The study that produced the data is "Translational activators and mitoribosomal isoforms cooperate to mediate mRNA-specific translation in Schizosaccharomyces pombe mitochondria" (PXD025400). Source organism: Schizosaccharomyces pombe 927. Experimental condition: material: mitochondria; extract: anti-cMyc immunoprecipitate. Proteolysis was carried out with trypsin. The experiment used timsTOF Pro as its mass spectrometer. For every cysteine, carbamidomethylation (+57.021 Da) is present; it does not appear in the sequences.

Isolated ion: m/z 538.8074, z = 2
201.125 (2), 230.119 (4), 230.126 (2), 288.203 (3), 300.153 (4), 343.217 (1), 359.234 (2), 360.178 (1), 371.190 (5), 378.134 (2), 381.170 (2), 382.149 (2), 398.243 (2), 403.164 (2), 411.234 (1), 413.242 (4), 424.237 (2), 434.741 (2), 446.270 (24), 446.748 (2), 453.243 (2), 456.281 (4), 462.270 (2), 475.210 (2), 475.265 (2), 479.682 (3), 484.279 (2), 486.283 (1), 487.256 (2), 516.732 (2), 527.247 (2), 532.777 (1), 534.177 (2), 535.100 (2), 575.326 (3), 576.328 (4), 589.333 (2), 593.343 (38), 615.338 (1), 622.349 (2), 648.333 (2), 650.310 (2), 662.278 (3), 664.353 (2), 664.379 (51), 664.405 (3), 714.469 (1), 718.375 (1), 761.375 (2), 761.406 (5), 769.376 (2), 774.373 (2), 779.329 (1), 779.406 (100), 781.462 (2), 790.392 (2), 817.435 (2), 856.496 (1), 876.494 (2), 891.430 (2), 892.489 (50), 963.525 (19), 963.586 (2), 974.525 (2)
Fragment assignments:
y2 +LR	288.203
y4 +SA	446.270
y5 +F	593.343
y6 +A	664.379
y7 +D	779.406
y8 +I	892.489
y8 2+	446.748
y9 +A	963.525
b4	413.242
b5 +A	484.279
b7 +FS	718.375
y5-H2O	575.326
a5	456.281
internal AIDA	371.190
Leading candidate: LAIDAFSALR, 99%
PTMs: none; Chemical formula: C49H81N13O14; Calculated mass: 1075.6026 Da; Mass error: -2.2 ppm; From protein: Alpha-1,3/1,6-mannosyltransferase alg2 (alg2, Q96WW6); Residues: 238-247; Taxon: Schizosaccharomyces pombe; Precursor neutral mass: 1075.600 Da